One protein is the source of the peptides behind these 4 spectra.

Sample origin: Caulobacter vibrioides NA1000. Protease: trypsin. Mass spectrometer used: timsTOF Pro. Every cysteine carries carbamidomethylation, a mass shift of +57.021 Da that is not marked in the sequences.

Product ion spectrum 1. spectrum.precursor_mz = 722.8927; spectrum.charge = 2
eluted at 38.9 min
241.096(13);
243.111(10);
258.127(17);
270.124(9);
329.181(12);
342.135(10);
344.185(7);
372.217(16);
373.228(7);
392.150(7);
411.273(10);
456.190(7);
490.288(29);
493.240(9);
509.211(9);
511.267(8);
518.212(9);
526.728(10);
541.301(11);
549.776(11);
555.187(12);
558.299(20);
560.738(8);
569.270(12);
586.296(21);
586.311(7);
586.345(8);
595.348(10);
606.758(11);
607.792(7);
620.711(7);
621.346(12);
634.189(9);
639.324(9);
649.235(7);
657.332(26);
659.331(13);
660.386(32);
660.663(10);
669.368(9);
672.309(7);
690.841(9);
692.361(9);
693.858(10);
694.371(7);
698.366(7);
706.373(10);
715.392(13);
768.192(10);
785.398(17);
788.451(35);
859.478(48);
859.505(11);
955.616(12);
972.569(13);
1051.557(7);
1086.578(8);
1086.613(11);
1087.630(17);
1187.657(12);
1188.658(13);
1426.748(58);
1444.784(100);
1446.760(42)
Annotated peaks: 490.288 -> y_4+, 660.386 -> y_6+ +GL, 788.451 -> y_7+ +Q, 859.478 -> y_8+ +A, 972.569 -> y_9+ +L, 1086.613 -> y_10+ +N, 1187.657 -> y_11+ +T, 258.127 -> b_2+ +WA, 586.296 -> b_5+ +TNL, 657.332 -> b_6+ +A, 785.398 -> b_7+ +Q, 586.345 -> y_5-NH3+, 621.346 -> y_12-NH3++, 456.190 -> b_4-NH3+, 569.270 -> b_5-NH3+, 639.324 -> b_6-H2O+, 1051.557 -> b_10-NH3+, 558.299 -> a_5+, 1444.784 -> p+, 329.181 -> int TNL, 1188.658 -> y_11+ iso1
Candidate peptides:
1. WATNLAQGLITQ[Deamidated]K (0.98)

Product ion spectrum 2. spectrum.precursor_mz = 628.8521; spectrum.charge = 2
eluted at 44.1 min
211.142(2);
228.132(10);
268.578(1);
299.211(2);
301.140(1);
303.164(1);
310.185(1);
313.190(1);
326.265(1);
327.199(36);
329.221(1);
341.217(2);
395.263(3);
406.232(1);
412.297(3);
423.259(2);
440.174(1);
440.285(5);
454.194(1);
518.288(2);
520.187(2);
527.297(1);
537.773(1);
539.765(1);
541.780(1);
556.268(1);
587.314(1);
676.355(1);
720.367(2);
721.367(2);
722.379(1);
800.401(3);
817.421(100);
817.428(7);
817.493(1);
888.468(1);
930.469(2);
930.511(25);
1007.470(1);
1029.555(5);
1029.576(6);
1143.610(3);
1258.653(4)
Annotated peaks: 518.288 -> y_4+, 720.367 -> y_6+ +MA, 817.421 -> y_7+ +P, 930.511 -> y_8+ +L, 1029.576 -> y_9+ +V, 1143.610 -> y_10+ +N, 228.132 -> b_2+ +LN, 327.199 -> b_3+ +V, 440.285 -> b_4+ +L, 800.401 -> y_7-NH3+, 423.259 -> b_4-NH3+, 722.379 -> b_7-NH3+, 299.211 -> a_3+, 211.142 -> int LP
Candidate peptides:
1. LNVLPMAITER (0.99)

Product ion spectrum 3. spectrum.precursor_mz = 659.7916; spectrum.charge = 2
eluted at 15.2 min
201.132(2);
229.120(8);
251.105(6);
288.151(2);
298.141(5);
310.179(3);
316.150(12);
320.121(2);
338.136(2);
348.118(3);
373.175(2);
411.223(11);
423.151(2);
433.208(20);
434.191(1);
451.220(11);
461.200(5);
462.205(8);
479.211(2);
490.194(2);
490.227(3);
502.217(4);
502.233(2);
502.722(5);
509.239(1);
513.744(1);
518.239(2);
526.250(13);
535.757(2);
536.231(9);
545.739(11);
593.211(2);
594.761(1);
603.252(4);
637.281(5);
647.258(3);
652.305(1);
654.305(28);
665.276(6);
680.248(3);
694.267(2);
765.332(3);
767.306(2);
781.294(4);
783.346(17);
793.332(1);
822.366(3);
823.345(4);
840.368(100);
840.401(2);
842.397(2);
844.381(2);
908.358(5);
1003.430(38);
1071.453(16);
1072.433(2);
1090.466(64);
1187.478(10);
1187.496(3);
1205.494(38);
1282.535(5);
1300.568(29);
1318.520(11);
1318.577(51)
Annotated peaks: 310.179 -> y_2+ +YK, 411.223 -> y_3+ +T, 526.250 -> y_4+ +D, 654.305 -> y_5+ +Q, 783.346 -> y_6+ +E, 840.368 -> y_7+ +G, 1003.430 -> y_8+ +Y, 502.217 -> y_8++, 1090.466 -> y_9+ +S, 545.739 -> y_9++, 1205.494 -> y_10+ +N[Deamidated], 603.252 -> y_10++, 229.120 -> b_2+ +IN[Deamidated], 316.150 -> b_3+ +S, 479.211 -> b_4+ +Y, 536.231 -> b_5+ +G, 665.276 -> b_6+ +E, 793.332 -> b_7+ +Q, 908.358 -> b_8+ +D, 637.281 -> y_5-NH3+, 765.332 -> y_6-H2O+, 822.366 -> y_7-H2O+, 823.345 -> y_7-NH3+, 1187.478 -> y_10-H2O+, 298.141 -> b_3-H2O+, 461.200 -> b_4-H2O+, 647.258 -> b_6-H2O+, 288.151 -> a_3+, 451.220 -> a_4+, 1318.577 -> p+, 423.151 -> int N[Deamidated]SYG, 502.722 -> y_8++ iso1
Candidate peptides:
1. IN[Deamidated]SYGEQDTYK (0.99)

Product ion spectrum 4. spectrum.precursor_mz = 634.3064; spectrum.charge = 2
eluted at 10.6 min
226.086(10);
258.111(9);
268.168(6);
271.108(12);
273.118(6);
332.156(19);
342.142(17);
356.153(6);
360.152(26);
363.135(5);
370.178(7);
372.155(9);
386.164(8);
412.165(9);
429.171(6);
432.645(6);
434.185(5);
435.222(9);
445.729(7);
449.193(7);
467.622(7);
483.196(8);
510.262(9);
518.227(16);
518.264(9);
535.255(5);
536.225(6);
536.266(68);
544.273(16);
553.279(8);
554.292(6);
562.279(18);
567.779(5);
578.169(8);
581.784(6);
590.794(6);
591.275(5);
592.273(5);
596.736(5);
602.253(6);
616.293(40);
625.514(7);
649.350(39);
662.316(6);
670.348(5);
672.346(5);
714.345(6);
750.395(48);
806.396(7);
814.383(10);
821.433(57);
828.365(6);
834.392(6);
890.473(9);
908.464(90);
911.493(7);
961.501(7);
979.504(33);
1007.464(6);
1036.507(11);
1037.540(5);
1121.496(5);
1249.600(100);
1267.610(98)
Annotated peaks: 435.222 -> y_5+, 536.266 -> y_6+ +T, 649.350 -> y_7+ +I, 750.395 -> y_8+ +T, 821.433 -> y_9+ +A, 908.464 -> y_10+ +S, 979.504 -> y_11+ +A, 1036.507 -> y_12+ +G, 562.279 -> y_13++ +S, 590.794 -> y_14++ +G, 360.152 -> b_5+, 518.227 -> b_7+ +SA, 1007.464 -> b_12+, 1121.496 -> b_14+ +GG, 518.264 -> y_6-H2O+, 445.729 -> y_10-H2O++, 961.501 -> y_11-H2O+, 510.262 -> y_12-NH3++, 553.279 -> y_13-H2O++, 581.784 -> y_14-H2O++, 271.108 -> b_4-H2O+, 342.142 -> b_5-H2O+, 429.171 -> b_6-H2O+, 714.345 -> b_9-H2O+, 332.156 -> a_5+, 1267.610 -> p+, 273.118 -> int GSGA
Candidate peptides:
1. SGSGASATITSSGGK (0.99)

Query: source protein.
TonB-dependent outer membrane receptor (CCNA_01155, A0A0H3C8S1).

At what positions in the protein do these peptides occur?
LNVLPMAITER (145-155), INSYGEQDTYK (622-632), WATNLAQGLITQK (681-693), SGSGASATITSSGGK (708-722).

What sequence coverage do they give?
Of the 977 residues in the protein, the peptides cover 50, or 5%.